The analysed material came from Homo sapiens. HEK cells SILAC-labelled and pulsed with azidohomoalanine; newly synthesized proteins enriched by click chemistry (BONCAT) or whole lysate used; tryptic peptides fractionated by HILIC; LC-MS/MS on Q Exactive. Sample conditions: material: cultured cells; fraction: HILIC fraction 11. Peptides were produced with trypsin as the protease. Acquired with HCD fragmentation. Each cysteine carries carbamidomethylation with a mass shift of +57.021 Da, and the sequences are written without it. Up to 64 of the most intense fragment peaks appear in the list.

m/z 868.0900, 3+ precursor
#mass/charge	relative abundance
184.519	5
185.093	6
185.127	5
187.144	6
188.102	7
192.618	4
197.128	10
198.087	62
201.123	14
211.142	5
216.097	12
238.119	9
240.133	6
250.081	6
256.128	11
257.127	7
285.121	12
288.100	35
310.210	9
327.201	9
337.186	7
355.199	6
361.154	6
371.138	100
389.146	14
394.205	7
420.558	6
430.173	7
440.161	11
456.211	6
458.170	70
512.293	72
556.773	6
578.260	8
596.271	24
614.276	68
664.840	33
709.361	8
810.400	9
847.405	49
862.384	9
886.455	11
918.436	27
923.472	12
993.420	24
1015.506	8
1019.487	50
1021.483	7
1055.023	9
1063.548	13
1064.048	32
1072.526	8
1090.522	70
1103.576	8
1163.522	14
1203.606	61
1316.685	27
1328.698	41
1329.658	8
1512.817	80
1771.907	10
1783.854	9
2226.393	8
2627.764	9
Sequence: [Carbamyl]-MNTSPGTVGSDPVILATAGYDHTVR, 90%
Modifications: carbamylation on the N-terminus | Elemental formula: C110H176N32O39S | Theoretical neutral mass: 2601.2493 Da | Mass error: -0.4 ppm | Intensity explained: 42% | Cleavages seen: 10 of 24 | From protein: Target of rapamycin complex subunit LST8 (MLST8, Q9BVC4) | Taxon: Homo sapiens | Measured neutral mass: 2601.248 Da | Order not shown by the fragments: M1-S4, P5-V8, G9-D11, P12-V13, G19-D21, H22-R25
Fragment ions: 238.119 (int. PGT-H2O), 256.128 (int. PGT), 310.210 (int. PVI), 355.199 (int. PGTV), 512.293 (y4), 847.405 (y7), 886.455 (y17^2), 918.436 (y8), 1019.487 (y9), 1055.023 (y21-NH3^2), 1063.548 (y21^2), 1064.048 (y21^2 M+1), 1072.526 (y10-H2O), 1090.522 (y10), 1203.606 (y11), 1316.685 (y12), 1512.817 (y14), 1771.907 (y17)